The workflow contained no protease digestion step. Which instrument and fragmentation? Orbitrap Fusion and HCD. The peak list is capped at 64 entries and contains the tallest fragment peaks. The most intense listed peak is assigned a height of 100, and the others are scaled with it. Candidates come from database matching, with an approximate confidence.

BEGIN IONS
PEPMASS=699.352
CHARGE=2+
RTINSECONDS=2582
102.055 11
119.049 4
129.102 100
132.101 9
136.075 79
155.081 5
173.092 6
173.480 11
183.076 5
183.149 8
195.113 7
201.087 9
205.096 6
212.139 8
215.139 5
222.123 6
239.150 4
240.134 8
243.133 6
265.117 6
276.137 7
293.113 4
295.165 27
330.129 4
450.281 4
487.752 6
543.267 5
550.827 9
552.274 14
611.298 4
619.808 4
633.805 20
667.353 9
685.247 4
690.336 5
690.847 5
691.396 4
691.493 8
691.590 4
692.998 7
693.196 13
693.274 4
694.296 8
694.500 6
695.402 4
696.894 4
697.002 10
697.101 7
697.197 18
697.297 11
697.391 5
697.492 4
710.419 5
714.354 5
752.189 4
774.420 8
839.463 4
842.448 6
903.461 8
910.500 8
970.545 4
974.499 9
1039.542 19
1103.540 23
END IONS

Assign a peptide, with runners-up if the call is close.
1. KM[Oxidation]KQELEAEYL [almost certain]

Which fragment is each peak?
102.055 immonium E, 132.101 y1, 136.075 immonium Y, 212.139 b2-CH4SO, 276.137 b2, 295.165 y2, 330.129 internal EAE, 487.752 b8(2+), 543.267 b9-H2O(2+), 552.274 b9(2+), 633.805 b10(2+), 667.353 precursor-CH4SO(2+), 710.419 b6-CH4SO, 774.420 b6, 839.463 b7-CH4SO, 903.461 b7, 910.500 b8-CH4SO, 974.499 b8, 1039.542 b9-CH4SO, 1103.540 b9

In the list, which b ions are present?
b2, b6, b7, b8, b9 and b10.

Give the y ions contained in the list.
y1 and y2.

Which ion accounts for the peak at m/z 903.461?
At m/z 903.461: b7, corresponding to the first 7 residues (KMKQELE), charge 1+.

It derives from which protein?
Sorting nexin-5 (SNX5, Q9Y5X3), residues 123 to 133; the same sequence is also encoded elsewhere (other genes: 2).